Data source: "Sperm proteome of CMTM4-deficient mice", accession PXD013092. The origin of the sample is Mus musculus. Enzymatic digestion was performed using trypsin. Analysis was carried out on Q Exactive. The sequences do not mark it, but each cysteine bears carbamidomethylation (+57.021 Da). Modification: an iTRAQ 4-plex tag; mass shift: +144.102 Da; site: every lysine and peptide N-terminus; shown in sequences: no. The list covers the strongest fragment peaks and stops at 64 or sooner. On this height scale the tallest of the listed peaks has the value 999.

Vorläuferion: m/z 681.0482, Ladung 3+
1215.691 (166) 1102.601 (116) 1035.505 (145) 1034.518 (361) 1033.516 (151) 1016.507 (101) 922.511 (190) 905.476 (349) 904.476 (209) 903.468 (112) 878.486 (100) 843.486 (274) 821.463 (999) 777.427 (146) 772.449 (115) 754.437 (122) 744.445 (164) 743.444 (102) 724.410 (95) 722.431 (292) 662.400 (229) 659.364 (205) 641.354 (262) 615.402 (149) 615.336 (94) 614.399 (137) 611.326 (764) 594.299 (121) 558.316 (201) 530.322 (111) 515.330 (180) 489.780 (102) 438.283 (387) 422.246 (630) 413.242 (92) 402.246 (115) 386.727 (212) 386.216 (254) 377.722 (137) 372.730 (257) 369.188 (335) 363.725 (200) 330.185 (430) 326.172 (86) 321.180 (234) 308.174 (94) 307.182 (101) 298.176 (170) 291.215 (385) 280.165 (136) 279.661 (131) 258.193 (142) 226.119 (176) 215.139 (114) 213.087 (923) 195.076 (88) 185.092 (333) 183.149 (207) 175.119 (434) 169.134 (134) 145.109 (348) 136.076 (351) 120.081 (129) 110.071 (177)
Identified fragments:
  110.071 immonium H
  136.076 immonium Y
  145.109 tag ion
  175.119 y(1)
  215.139 int(TI)
  226.119 int(PQ)
  258.193 b(1)
  279.661 b(3)^2+
  321.180 b(4)-H2O^2+
  330.185 b(4)^2+
  369.188 y(3)-NH3
  377.722 b(5)-H2O^2+
  386.216 y(3)
  386.727 b(5)^2+
  413.242 b(6)-H2O^2+
  422.246 b(6)^2+
  530.322 a(3)
  558.316 b(3)
  594.299 y(5)-NH3
  611.326 y(5)
  641.354 b(4)-H2O
  659.364 b(4)
  724.410 y(6)
  754.437 b(5)-H2O
  772.449 b(5)
  821.463 y(7)
  843.486 b(6)
  905.476 y(8)-NH3
  922.511 y(8)
Rank 1: IYHTIAYLTPLPQPNR [99%]
Modified residues: only the fixed ones
Molecular formula: C93[13C]3H149N24[15N]O24
Bond coverage: 11 of 15
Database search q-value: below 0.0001
Species: Mus musculus
Stretches of unproven order: Y2-H3, Y7-L8, P12-Q13, P14-N15